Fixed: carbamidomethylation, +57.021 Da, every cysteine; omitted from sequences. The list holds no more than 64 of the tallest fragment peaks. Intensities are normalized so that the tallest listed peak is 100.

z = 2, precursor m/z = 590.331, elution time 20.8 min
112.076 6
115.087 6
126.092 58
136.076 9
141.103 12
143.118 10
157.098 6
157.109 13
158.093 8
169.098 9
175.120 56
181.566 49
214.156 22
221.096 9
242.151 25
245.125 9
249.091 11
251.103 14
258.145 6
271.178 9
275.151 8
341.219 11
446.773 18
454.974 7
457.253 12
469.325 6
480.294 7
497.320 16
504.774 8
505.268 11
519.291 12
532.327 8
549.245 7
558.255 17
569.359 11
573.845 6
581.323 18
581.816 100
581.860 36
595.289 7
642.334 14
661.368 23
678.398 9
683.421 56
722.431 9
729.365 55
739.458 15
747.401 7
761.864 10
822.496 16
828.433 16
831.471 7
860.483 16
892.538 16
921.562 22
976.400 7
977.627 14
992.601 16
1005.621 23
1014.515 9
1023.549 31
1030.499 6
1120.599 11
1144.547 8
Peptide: RYLVEK(ac)SSR
Assignment confidence: very strong, 99%
Mods: acetylation on K6; Matched intensity: 36%; Cleavages seen: 7 of 8; Organism: Saccharomyces cerevisiae; Observed mass: 1178.647 Da; Order not shown by the fragments: none
Identified fragments: [(175.12, "y1"), (519.29, "y4"), (747.40, "y6"), (860.48, "y7"), (1023.55, "y8"), (532.33, "b4"), (661.37, "b5"), (831.47, "b6"), (157.11, "y1-H2O"), (158.09, "y1-NH3"), (245.13, "y2-NH3"), (581.32, "precursor-H2O²⁺"), (581.82, "precursor-NH3²⁺"), (505.27, "YLVE internal"), (126.09, "immonium K(ac)-NH3"), (136.08, "immonium Y"), (143.12, "immonium K(ac)")]

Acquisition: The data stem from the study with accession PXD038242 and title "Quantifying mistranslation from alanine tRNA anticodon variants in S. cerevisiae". Sample source (organism): Saccharomyces cerevisiae. Proteins were digested with trypsin. Spectra were recorded on Orbitrap Eclipse using HCD fragmentation.